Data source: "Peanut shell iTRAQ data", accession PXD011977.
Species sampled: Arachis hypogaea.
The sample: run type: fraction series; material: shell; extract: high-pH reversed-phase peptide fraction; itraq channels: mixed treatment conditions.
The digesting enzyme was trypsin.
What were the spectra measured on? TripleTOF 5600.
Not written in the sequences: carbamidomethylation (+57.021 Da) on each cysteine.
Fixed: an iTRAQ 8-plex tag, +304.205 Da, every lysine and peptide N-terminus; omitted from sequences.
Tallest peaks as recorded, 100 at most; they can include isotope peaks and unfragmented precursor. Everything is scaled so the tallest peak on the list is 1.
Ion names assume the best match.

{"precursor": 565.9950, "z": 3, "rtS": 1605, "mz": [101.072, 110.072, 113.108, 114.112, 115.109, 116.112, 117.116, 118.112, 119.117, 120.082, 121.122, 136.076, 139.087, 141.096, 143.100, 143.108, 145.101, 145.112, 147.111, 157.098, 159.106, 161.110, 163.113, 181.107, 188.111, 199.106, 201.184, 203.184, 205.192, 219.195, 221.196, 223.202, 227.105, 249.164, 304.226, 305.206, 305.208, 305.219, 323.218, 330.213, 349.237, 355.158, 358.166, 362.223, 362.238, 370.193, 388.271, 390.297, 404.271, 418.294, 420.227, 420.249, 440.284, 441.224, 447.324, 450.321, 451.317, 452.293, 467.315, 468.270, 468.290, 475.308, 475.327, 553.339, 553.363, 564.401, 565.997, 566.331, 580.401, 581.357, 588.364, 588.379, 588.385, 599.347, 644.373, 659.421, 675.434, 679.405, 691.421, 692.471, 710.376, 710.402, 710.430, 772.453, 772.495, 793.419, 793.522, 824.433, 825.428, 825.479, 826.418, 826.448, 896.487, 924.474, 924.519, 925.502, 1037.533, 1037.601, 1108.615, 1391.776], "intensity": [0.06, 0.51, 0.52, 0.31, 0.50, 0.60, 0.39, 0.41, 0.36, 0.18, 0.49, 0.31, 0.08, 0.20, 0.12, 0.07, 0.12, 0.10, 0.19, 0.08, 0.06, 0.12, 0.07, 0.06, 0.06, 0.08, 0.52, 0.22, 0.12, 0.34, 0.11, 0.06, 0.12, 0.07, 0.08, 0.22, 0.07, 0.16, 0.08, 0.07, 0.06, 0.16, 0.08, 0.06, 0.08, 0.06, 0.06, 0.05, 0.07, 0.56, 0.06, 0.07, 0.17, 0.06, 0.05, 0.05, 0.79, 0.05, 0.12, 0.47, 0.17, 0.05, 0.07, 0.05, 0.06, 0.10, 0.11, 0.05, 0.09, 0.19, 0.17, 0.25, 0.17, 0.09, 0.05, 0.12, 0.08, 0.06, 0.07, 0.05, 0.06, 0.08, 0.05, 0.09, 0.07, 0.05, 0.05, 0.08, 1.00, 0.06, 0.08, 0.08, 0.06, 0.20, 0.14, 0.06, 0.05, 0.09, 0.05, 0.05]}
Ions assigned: y1 (451.317) | y2 (588.379) | y3 (659.421) | y3^2 (330.213) | y4 (772.495) | b1 (468.270) | b2 (581.357) | b3 (710.402) | b4 (825.428) | b6 (1037.601) | b7 (1108.615) | a1 (440.284) | a2 (553.363) | p^3 (565.997) | imm(H) (110.072) | imm(Y) (136.076) | reporter ion (113.108) | reporter ion (114.112) | reporter ion (115.109) | reporter ion (116.112) | reporter ion (117.116) | reporter ion (118.112) | reporter ion (119.117) | reporter ion (121.122) | p^3 13C (566.331)
Proposed peptides:
1) YLEDVLAHK [99%]
PTMs: only the fixed ones
Molecular formula: C64[13C]14H126N18[15N]2O21
Theoretical neutral mass: 1694.9817 Da
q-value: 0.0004
Measured neutral mass: 1694.963 Da